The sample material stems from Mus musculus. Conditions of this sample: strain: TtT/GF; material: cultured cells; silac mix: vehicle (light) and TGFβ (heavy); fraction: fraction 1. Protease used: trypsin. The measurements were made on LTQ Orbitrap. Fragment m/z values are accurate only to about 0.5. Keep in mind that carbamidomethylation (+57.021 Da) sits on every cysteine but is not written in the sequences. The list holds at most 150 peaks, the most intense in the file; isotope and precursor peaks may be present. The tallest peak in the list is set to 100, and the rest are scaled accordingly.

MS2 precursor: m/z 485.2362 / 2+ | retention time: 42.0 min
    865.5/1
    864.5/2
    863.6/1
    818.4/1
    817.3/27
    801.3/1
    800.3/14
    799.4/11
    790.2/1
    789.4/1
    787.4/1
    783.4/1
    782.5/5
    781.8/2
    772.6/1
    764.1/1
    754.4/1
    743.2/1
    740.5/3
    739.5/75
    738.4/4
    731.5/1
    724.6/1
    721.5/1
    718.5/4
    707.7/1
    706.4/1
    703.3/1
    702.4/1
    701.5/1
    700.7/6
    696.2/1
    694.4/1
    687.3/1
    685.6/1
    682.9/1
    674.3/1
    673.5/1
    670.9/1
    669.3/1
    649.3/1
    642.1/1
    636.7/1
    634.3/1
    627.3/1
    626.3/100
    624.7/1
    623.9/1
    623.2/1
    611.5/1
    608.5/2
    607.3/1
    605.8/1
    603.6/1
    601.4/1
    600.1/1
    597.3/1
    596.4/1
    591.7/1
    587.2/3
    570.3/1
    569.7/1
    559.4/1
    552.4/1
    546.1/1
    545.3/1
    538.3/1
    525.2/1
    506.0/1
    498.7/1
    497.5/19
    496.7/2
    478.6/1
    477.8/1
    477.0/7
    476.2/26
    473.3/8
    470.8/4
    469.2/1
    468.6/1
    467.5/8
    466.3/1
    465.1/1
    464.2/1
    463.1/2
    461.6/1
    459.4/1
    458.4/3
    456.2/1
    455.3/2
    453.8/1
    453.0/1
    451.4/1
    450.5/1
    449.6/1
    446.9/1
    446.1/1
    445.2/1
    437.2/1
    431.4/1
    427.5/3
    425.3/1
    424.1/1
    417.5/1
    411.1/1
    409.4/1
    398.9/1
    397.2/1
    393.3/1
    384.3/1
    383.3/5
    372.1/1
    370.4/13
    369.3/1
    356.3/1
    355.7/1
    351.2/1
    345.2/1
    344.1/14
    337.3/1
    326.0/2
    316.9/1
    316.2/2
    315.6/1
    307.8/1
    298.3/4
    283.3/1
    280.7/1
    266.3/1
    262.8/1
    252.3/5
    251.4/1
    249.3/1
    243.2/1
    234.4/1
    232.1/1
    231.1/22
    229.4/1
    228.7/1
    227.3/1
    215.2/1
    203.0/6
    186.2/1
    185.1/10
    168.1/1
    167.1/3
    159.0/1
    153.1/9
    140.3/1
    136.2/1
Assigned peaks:
| m/z | ion |
|---|---|
| 626.3 | y5 |
| 739.5 | y6 |
| 817.3 | b7 |
| 476.2 | prec-H2O²⁺ |
| 231.1 | b2 |
| 497.5 | y4 |
| 344.1 | b3 |
| 800.3 | b7-NH3 |
| 370.4 | y6²⁺ |
| 799.4 | b7-H2O |
| 153.1 | y1 |
| 473.3 | b4 |
| 203.0 | a2 |
| 383.3 | y3 |
| 252.3 | y2 |
| 718.5 | b6 |
| 740.5 | y6 M+1 |
| 587.2 | b5 |
| 316.2 | a3 |
| 455.3 | b4-H2O |
| 627.3 | y5 M+1 |
| 818.4 | b7 M+1 |
| 801.3 | b7-NH3 M+1 |
| 498.7 | y4 M+1 |
| 456.2 | b4-H2O M+1 |
| 384.3 | y3 M+1 |
Peptide: DDIENMVK(+6.02)
Probability correct: 99%
Chemical formula: C33[13C]6H66N10O16S
Theoretical neutral mass: 968.4580 Da
Share of listed intensity explained: 76%
Bond coverage: 6 of 7
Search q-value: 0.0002
Protein: Stress-70 protein, mitochondrial (Hspa9, P38647)
Location: 556-563
Residues whose order the peaks leave open: none